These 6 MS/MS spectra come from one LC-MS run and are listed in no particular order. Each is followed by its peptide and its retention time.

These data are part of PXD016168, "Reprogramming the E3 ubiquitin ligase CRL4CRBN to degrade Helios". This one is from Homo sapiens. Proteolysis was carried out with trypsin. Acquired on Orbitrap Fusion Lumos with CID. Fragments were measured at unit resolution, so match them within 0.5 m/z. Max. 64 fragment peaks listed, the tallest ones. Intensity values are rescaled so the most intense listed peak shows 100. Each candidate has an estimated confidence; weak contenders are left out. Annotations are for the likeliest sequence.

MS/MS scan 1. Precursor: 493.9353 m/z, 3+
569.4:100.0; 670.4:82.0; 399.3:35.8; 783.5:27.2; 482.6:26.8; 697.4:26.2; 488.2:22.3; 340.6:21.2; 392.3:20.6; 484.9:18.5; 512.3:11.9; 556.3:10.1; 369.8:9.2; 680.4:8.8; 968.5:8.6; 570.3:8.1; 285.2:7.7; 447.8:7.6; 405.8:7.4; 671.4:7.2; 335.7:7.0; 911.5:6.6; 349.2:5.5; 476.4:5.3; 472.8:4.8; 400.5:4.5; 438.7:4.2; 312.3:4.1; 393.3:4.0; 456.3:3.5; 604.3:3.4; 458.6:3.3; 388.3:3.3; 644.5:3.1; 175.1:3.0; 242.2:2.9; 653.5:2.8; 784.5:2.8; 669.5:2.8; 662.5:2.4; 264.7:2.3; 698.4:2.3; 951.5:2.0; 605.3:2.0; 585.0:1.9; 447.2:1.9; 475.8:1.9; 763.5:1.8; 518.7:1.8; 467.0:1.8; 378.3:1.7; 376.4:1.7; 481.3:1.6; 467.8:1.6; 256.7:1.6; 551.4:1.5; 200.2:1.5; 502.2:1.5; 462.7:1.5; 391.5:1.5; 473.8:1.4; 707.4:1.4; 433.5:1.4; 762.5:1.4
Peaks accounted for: 175.1 (y1+), 312.3 (y2+), 399.3 (y3+), 512.3 (y4+), 569.4 (y5+), 285.2 (y5++), 697.4 (y6+), 349.2 (y6++), 405.8 (y7++), 393.3 (b1+), 556.3 (b2+), 670.4 (b3+), 783.5 (b4+), 392.3 (b4++), 911.5 (b5+), 456.3 (b5++), 968.5 (b6+), 484.9 (b6++), 680.4 (y6-NH3+), 951.5 (b6-NH3+), 488.2 (p-H2O+++), 570.3 (y5+ isotope), 671.4 (b3+ isotope), 698.4 (y6+ isotope), 784.5 (b4+ isotope)
Rank 1: (tmt)-YYNLQGISHR
Confidence: 0.99
Elution time: 45.3 minutes

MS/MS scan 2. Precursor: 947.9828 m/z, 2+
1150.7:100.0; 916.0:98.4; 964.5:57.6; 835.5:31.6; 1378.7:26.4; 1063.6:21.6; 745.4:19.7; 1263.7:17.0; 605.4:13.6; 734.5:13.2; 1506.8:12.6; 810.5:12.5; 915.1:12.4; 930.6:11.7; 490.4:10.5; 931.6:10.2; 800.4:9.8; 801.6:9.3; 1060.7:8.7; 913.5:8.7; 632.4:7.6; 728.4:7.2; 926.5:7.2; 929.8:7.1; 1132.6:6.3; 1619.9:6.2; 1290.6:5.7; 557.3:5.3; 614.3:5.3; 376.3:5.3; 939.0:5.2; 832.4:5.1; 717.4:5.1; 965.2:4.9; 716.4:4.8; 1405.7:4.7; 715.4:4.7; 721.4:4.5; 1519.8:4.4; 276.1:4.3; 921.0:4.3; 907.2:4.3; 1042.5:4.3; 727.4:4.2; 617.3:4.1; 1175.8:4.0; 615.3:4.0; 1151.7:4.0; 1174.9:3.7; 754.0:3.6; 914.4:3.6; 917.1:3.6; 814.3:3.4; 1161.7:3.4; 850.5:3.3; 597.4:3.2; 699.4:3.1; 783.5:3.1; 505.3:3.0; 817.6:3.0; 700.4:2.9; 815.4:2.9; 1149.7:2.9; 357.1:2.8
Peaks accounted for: 376.3 (y1+), 490.4 (y2+), 605.4 (y3+), 734.5 (y4+), 835.5 (y5+), 964.5 (y6+), 1063.6 (y7+), 1150.7 (y8+), 1263.7 (y9+), 1378.7 (y10+), 1506.8 (y11+), 754.0 (y11++), 1619.9 (y12+), 810.5 (y12++), 276.1 (b2+), 632.4 (b5+), 745.4 (b6+), 832.4 (b7+), 931.6 (b8+), 1060.7 (b9+), 1161.7 (b10+), 1290.6 (b11+), 1405.7 (b12+), 1519.8 (b13+), 716.4 (y4-H2O+), 1132.6 (y8-H2O+), 614.3 (b5-H2O+), 727.4 (b6-H2O+), 728.4 (b6-NH3+), 913.5 (b8-H2O+), 1042.5 (b9-H2O+), 939.0 (p-H2O++), 914.4 (b8-H2O+ isotope), 1151.7 (y8+ isotope)
Rank 1: FQIQDISVETEDNK(tmt)
Confidence: 0.99
Elution time: 93.3 minutes

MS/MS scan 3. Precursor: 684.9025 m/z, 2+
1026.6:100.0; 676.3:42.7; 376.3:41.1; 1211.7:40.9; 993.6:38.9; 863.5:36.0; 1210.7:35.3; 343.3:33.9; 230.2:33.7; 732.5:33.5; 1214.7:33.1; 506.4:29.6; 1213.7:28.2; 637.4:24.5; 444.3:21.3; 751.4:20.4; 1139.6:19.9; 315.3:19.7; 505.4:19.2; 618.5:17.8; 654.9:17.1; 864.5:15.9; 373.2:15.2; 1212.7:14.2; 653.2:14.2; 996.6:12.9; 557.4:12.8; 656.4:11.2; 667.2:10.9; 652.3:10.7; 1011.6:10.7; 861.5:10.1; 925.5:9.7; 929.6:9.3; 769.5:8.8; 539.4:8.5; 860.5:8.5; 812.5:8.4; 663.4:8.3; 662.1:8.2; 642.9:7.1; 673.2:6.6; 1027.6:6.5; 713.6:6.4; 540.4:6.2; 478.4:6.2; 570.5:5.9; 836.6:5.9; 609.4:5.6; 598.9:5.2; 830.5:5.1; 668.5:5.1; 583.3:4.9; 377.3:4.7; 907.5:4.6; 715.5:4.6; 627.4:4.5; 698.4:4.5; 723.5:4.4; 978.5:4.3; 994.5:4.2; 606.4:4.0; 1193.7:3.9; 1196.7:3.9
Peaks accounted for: 376.3 (y1+), 505.4 (y2+), 618.5 (y3+), 732.5 (y4+), 863.5 (y5+), 1026.6 (y6+), 343.3 (b1+), 506.4 (b2+), 637.4 (b3+), 751.4 (b4+), 993.6 (b6+), 715.5 (y4-NH3+), 315.3 (a1+), 478.4 (a2+), 609.4 (a3+), 723.5 (a4+), 836.6 (a5+), 676.3 (p-H2O++), 377.3 (y1+ isotope), 994.5 (b6+ isotope), 1027.6 (y6+ isotope)
Rank 1: (tmt)-IYMNLEK(tmt)
Confidence: 0.99
Elution time: 106.1 minutes

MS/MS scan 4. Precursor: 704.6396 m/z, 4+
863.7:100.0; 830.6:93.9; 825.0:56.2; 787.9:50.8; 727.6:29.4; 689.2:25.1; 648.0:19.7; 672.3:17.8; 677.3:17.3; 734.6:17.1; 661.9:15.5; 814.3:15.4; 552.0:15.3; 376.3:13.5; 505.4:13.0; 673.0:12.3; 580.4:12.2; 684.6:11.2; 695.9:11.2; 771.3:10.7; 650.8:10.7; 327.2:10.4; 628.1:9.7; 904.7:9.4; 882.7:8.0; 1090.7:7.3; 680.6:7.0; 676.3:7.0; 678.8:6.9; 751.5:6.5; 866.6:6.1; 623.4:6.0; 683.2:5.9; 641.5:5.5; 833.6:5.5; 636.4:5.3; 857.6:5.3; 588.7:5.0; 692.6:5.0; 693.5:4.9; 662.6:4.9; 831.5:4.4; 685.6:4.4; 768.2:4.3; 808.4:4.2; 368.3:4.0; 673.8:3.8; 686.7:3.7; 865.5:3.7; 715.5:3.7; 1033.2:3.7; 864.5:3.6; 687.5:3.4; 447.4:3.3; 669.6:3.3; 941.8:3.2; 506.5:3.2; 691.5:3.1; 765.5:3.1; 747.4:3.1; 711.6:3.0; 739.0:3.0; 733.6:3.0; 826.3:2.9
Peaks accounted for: 376.3 (y1+), 733.6 (y2+), 552.0 (y7++), 580.4 (y8++), 661.9 (y9++), 768.2 (y11++), 825.0 (y12++), 941.8 (y14++), 628.1 (y14+++), 677.3 (y15+++), 734.6 (y17+++), 787.9 (y18+++), 830.6 (y19+++), 863.7 (y20+++), 327.2 (b3+), 672.3 (b6+), 641.5 (b11++), 747.4 (b13++), 814.3 (b21+++)
Rank 1: NLVQC(cam)GDFPHLLVYGPSGAGK(tmt)K(tmt)
Confidence: 0.99
Elution time: 130.4 minutes

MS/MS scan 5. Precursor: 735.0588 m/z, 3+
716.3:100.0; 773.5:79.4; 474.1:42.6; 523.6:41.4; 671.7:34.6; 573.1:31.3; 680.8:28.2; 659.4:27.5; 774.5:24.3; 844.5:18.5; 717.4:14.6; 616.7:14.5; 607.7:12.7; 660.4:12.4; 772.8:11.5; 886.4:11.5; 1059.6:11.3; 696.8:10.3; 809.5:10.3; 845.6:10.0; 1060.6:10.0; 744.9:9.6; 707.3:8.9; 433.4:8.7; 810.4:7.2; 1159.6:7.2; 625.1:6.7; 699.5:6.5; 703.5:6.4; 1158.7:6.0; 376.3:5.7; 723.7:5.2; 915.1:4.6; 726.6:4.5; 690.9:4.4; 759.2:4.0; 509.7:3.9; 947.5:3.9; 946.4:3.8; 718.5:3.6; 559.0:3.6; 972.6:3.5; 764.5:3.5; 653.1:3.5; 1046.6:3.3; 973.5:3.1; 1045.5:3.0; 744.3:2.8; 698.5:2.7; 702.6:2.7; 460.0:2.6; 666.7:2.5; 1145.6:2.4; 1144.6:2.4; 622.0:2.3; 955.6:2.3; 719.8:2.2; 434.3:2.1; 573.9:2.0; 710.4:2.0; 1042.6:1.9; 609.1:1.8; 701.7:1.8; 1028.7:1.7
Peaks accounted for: 376.3 (y1+), 433.4 (y2+), 659.4 (y4+), 773.5 (y6+), 844.5 (y7+), 972.6 (y8+), 1059.6 (y9+), 1158.7 (y10+), 710.4 (b4+), 809.5 (b5+), 946.4 (b6+), 474.1 (b6++), 1045.5 (b7+), 523.6 (b7++), 1144.6 (b8+), 573.1 (b8++), 616.7 (b9++), 680.8 (b10++), 772.8 (b13++), 955.6 (y8-NH3+), 716.3 (b11++ or y5+), 434.3 (y2+ isotope), 660.4 (y4+ isotope), 774.5 (y6+ isotope), 845.6 (y7+ isotope)
Rank 1: (tmt)-EYGMVHVVSQAGGPEGK(tmt)
Confidence: 0.99
Elution time: 69.0 minutes

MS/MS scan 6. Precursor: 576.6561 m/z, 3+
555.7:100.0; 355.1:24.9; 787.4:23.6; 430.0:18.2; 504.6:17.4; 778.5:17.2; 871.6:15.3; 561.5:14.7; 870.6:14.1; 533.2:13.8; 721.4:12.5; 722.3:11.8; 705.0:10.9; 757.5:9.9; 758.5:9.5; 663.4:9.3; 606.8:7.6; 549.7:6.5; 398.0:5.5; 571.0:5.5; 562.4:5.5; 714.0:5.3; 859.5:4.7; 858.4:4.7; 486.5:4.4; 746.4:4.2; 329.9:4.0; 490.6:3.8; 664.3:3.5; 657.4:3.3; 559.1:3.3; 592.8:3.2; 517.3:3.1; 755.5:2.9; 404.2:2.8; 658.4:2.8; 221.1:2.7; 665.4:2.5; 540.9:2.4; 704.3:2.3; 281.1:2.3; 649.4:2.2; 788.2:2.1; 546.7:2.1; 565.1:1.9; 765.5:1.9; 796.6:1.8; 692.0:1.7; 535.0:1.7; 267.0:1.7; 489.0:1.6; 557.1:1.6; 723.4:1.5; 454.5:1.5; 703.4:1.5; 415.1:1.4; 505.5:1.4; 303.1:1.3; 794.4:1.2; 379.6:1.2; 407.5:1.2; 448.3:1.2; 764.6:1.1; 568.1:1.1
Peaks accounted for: 404.2 (y3+), 517.3 (y4+), 721.4 (y6+), 858.4 (y7+), 430.0 (y7++), 486.5 (y8++), 561.5 (b3+), 757.5 (b5+), 870.6 (b6+), 504.6 (b7++), 533.2 (b8++), 663.4 (b10++), 787.4 (b12++), 562.4 (b3+ isotope)
Rank 1: (tmt)-FALPVLHGFITM(ox)H
Confidence: 0.99
Elution time: 186.0 minutes